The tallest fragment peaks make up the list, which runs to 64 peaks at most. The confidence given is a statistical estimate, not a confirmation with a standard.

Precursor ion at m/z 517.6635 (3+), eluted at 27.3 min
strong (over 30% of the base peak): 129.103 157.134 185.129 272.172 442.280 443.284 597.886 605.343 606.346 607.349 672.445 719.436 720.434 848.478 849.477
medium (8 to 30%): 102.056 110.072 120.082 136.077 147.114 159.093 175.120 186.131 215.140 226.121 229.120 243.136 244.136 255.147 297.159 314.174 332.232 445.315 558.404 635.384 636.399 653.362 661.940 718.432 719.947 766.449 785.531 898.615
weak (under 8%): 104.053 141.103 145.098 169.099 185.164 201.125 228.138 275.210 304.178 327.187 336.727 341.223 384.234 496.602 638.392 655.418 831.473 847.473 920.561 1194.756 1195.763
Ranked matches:
  LDKPAQLLNLLGKK (near certain, 99%)
Mods: none
Formula: C71H127N19O19
Explained intensity: 26%
Bond coverage: 10 of 13
From protein: Protein-Npi-phosphohistidine-sugar phosphotransferase (DEACI_3470, A0A8S0WA05)
Stretches of unproven order: L1-D2, P4-Q6
Annotated peaks:
y1-H2O 129.103
y1 147.114
a2 201.125
b2 229.120
y2 275.210
int(PAQ) 297.159
b6++ 327.187
y3 332.232
y6++ 336.727
int(LLN) 341.223
y4 445.315
y5 558.404
y11++ 597.886
b6 653.362
y6-NH3 655.418
y12++ 661.940
y6 672.445
b7 766.449
y7 785.531
y8 898.615
y11 1194.756
y11 M+1 1195.763
Probably mixed in: ALELYGIPR, charge 2, m/z 516.30; its peaks: y1 175.120, b2 185.129, y2 272.172, b3 314.174, y4 442.280, y5 605.343, y6 718.432, y7 847.473

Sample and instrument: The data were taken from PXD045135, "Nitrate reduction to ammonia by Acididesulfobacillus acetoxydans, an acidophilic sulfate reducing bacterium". The sample was sourced from Acididesulfobacillus acetoxydans. Conditions of this sample: strain: DSM 29876; material: cells; medium: anoxic basal medium with glycerol and yeast extract; time: mid-exponential phase; treatment: nitrate as electron acceptor (20 mM nitrate). The sample was digested using trypsin. Mass spectrometer Orbitrap Exploris 480, fragmentation HCD.